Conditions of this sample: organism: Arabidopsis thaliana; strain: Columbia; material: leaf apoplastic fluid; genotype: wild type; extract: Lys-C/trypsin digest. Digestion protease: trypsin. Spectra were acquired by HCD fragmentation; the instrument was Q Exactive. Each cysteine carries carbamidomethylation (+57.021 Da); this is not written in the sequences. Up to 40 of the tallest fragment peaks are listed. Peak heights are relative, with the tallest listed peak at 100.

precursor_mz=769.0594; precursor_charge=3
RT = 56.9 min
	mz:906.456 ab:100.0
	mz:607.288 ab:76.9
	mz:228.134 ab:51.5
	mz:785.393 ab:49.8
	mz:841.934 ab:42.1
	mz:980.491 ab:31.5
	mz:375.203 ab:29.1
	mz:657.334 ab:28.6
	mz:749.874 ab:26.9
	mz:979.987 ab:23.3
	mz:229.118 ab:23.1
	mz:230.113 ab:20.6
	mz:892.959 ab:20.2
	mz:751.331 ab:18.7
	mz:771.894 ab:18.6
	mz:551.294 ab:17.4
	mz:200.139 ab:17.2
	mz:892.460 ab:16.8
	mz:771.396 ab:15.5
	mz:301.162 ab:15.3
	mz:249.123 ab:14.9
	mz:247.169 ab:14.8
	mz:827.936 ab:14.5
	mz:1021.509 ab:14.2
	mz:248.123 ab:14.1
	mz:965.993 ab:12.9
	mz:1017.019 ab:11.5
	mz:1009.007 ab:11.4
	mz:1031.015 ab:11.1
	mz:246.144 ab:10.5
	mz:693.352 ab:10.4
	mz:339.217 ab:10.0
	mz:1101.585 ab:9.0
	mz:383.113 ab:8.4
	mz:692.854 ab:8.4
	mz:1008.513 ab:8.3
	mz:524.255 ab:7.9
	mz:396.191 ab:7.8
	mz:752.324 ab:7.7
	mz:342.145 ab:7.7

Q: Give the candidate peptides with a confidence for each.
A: SGRPAIFTRDPDANALEFTQV (high, 99%)

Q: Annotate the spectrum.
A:
ion	m/z
y2-H2O+	228.134
y2-NH3+	229.118
internal TQ	230.113
y2+	246.144
internal FT	249.123
b3+	301.162
b10++	551.294
b12++	657.334
b13++	692.854
b13++ isotope	693.352
b14++	749.874
b15++	785.393
b16++	841.934
b17++	906.456
b18++	979.987
b18++ isotope	980.491
b19-H2O++	1021.509
b10+	1101.585

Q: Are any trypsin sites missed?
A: 1 left uncut: after R9.